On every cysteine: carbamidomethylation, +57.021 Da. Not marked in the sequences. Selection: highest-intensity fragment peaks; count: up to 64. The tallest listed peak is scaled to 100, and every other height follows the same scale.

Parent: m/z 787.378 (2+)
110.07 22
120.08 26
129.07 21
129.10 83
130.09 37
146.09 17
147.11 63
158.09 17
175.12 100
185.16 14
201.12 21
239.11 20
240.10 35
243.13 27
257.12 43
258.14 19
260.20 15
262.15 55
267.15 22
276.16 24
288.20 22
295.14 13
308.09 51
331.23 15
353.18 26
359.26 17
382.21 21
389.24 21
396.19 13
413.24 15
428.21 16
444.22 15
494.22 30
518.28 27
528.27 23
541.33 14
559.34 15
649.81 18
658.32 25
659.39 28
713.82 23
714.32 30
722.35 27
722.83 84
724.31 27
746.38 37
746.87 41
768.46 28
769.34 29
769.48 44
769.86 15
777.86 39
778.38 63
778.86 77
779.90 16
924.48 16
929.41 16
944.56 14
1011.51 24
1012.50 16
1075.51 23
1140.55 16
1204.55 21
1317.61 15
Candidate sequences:
* QQLESSM[Oxidation]HVELEK: almost certain
Modified residues: oxidation on M7
Formula: C65H108N18O25S
Theoretical neutral mass: 1572.7454 Da
Explained intensity: 39%
Protein: UTP--glucose-1-phosphate uridylyltransferase (ugp2b, A0A8M1P748)
Protein positions: 72-84
Protein's organism: Danio rerio
Measured neutral mass: 1572.741 Da
Order not shown by the fragments: S5-V9
Fragment assignments: 110.07: imm(H) | 129.10: y1-H2O | 130.09: y1-NH3 | 147.11: y1 | 239.11: b2-H2O | 240.10: b2-NH3 | 257.12: b2 | 258.14: y2-H2O | 276.16: y2 | 353.18: b3-NH3 | 389.24: y3 | 518.28: y4 | 649.81: b11++ | 714.32: b12++ | 778.38: precursor-H2O++ | 778.86: precursor-NH3++ | 924.48: y8-CH4SO | 1011.51: y9-CH4SO | 1075.51: y9 | 1140.55: y10-CH4SO | 1204.55: y10 | 1317.61: y11

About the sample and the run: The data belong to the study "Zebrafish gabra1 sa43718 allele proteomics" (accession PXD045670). The sample was taken from Danio rerio. Conditions of this sample: material: whole brain homogenate. The protease here was trypsin. Spectra from Q Exactive.